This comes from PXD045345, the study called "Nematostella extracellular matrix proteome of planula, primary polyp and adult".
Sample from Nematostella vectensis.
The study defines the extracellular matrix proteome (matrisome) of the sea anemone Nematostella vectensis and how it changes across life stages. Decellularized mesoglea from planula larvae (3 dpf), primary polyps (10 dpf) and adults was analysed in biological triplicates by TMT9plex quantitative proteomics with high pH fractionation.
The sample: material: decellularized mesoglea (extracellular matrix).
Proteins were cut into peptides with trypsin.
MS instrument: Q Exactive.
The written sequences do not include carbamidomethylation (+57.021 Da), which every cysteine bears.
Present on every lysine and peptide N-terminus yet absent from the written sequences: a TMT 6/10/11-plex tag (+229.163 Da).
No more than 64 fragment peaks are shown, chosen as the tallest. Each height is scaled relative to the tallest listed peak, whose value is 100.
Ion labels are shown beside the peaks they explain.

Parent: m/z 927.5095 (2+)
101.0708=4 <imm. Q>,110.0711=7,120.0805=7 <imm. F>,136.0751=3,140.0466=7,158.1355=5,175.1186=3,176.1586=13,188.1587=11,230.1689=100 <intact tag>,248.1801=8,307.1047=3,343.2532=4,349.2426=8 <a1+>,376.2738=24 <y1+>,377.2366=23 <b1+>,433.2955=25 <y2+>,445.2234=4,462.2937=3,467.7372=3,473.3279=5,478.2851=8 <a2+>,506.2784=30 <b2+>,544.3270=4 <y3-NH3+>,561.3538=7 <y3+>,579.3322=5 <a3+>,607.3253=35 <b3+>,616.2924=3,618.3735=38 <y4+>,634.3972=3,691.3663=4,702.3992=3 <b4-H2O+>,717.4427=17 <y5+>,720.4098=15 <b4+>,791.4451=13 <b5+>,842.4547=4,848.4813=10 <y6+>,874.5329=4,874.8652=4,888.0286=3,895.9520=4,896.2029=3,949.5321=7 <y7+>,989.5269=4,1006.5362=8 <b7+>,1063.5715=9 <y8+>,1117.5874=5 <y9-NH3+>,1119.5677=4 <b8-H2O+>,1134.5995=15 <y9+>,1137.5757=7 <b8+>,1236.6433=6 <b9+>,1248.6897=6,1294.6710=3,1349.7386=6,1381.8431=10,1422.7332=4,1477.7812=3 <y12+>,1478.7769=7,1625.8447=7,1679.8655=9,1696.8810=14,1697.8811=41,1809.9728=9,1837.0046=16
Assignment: FETIANTMVGQGK (99%)
Elemental formula: C76[13C]8H138N18[15N]2O24S
Theoretical neutral mass: 1853.0123 Da
Precursor error: -4.2 ppm
Organism: Nematostella vectensis
Observed mass: 1853.004 Da
Order taken from the database: none